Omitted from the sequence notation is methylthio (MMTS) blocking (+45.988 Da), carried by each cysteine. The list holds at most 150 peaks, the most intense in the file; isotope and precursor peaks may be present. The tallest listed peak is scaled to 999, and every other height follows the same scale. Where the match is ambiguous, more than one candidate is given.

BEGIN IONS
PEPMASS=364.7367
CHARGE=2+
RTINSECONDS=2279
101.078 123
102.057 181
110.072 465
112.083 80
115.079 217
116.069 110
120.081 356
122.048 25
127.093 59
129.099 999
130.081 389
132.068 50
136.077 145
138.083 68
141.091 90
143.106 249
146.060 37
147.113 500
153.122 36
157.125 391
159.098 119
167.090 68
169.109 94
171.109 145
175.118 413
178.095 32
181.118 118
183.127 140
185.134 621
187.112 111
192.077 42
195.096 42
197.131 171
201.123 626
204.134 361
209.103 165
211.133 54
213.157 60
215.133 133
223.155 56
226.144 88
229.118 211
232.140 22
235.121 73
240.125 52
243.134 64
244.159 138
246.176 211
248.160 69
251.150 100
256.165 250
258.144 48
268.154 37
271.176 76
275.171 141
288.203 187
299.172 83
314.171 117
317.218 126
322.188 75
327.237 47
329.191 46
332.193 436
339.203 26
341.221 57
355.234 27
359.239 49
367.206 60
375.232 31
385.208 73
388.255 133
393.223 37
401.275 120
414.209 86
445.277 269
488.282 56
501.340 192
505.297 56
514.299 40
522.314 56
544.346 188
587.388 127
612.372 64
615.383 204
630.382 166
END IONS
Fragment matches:
y1	147.11
y2	204.13
y3	275.17
y4	332.19
y5	445.28
y6	544.35
y7	615.38
y3-NH3	258.14
Match: IAVIGAGK [99%]
Theoretical neutral mass: 727.4592 Da
Error: -0.5 ppm
Intensity explained: 17%
Bonds covered: 7 of 7
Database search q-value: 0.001
Species: Campylobacter jejuni
Observed mass: 727.459 Da
Order taken from the database: none

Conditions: This one is from Campylobacter jejuni subsp. jejuni 81116. Sample conditions: strain: 81116; genome: CP000814; material: cells; extract: periplasmic proteins (osmotic shock, TCA precipitation); medium: BHI with 5% fetal bovine serum; time: 16-18 h; setting: microaerobic, 37 °C. Digestion protease: trypsin. Instrument: Q Exactive.